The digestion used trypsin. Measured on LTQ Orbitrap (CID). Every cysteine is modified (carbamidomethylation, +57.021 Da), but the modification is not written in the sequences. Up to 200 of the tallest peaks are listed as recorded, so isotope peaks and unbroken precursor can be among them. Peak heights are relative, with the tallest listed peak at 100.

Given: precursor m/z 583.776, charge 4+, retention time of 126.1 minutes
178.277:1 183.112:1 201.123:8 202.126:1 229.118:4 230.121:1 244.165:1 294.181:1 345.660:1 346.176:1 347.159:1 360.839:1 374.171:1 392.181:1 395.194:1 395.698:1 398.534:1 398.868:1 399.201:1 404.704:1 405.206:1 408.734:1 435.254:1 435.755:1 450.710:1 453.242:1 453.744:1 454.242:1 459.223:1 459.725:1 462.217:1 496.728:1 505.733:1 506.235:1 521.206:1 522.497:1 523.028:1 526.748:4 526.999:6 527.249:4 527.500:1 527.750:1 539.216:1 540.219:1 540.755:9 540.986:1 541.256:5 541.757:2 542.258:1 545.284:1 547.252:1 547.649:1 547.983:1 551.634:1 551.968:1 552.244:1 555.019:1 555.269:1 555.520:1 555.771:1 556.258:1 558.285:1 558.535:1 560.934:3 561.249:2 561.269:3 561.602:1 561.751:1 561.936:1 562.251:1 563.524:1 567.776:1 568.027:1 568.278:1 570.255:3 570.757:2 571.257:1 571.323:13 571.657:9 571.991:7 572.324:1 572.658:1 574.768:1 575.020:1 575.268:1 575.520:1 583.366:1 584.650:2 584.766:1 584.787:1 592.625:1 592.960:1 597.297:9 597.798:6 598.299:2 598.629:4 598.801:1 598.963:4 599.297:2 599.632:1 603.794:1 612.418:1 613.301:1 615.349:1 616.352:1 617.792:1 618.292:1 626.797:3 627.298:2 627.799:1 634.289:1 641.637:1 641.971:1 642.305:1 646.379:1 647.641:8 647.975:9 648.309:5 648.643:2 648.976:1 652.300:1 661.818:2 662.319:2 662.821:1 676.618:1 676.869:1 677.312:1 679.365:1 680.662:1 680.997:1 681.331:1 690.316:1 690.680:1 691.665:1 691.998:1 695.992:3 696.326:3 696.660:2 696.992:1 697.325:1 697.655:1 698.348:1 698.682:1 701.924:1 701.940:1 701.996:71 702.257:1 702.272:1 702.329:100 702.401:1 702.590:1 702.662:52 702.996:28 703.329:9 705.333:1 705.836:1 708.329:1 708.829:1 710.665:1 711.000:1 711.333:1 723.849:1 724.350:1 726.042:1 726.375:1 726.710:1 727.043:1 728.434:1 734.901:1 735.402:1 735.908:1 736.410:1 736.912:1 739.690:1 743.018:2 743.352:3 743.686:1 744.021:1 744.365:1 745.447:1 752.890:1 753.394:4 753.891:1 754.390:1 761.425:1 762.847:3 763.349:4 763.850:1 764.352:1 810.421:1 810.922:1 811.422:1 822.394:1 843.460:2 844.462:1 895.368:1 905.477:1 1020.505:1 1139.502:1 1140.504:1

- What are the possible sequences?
  DLYM(+15.99)LRDSELYQVFHACR, probability 99%

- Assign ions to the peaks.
  a2 = 201.123, a2 13C = 202.126, b2 = 229.118, b2 13C = 230.121, y5²⁺ = 345.660, y8³⁺ = 360.839, b3-H2O = 374.171, b3 = 392.181, y6²⁺ = 395.194, b6-H2O²⁺ = 395.698, y9³⁺ = 398.534, y9³⁺ 13C = 398.868, y9³⁺ 13C2 = 399.201, b6²⁺ = 404.704, b6²⁺ 13C = 405.206, y7-NH3²⁺ = 450.710, y7²⁺ = 459.223, y7²⁺ 13C = 459.725, b7²⁺ = 462.217, b8-H2O²⁺ = 496.728, b8²⁺ = 505.733, b8²⁺ 13C = 506.235, b4-H2O = 521.206, y16⁴⁺ = 526.748, y16⁴⁺ 13C = 526.999, y16⁴⁺ 13C2 = 527.249, y16⁴⁺ 13C3 = 527.500, b4 = 539.216, b4 13C = 540.219, y8²⁺ = 540.755, y8²⁺ 13C = 541.256, y8²⁺ 13C2 = 541.757, y8²⁺ 13C3 = 542.258, y17⁴⁺ = 555.019, y17⁴⁺ 13C = 555.269, y17⁴⁺ 13C2 = 555.520, y17⁴⁺ 13C3 = 555.771, y13³⁺ = 560.934, b9-H2O²⁺ = 561.249, y13³⁺ 13C = 561.269, y13³⁺ 13C2 = 561.602, b9-H2O²⁺ 13C = 561.751, y13³⁺ 13C3 = 561.936, b9-H2O²⁺ 13C2 = 562.251, parent-CH4SO⁴⁺ = 567.776, parent-CH4SO⁴⁺ 13C = 568.027, parent-CH4SO⁴⁺ 13C2 = 568.278, b9²⁺ = 570.255, b9²⁺ 13C = 570.757, b9²⁺ 13C2 = 571.257, y9²⁺ = 597.297, y9²⁺ 13C = 597.798, y9²⁺ 13C2 = 598.299, y14³⁺ = 598.629, y9²⁺ 13C3 = 598.801, y14³⁺ 13C = 598.963, y14³⁺ 13C2 = 599.297, y14³⁺ 13C3 = 599.632, b10-H2O²⁺ = 617.792, b10-H2O²⁺ 13C = 618.292, b10²⁺ = 626.797, b10²⁺ 13C = 627.298, b10²⁺ 13C2 = 627.799, b5-H2O = 634.289, y15³⁺ = 647.641, y15³⁺ 13C = 647.975, y15³⁺ 13C2 = 648.309, y15³⁺ 13C3 = 648.643, b5 = 652.300, y10²⁺ = 661.818, y10²⁺ 13C = 662.319, y10²⁺ 13C2 = 662.821, y5 = 690.316, y16³⁺ = 701.996, y16³⁺ 13C = 702.329, y16³⁺ 13C2 = 702.662, y16³⁺ 13C3 = 702.996, y11²⁺ = 705.333, y11²⁺ 13C = 705.836, b11²⁺ = 708.329, b11²⁺ 13C = 708.829, y17³⁺ = 739.690, y12²⁺ = 762.847, b12-H2O²⁺ = 763.349, b12-H2O²⁺ 13C = 763.850, b12-H2O²⁺ 13C2 = 764.352, b9 = 1139.502, b9 13C = 1140.504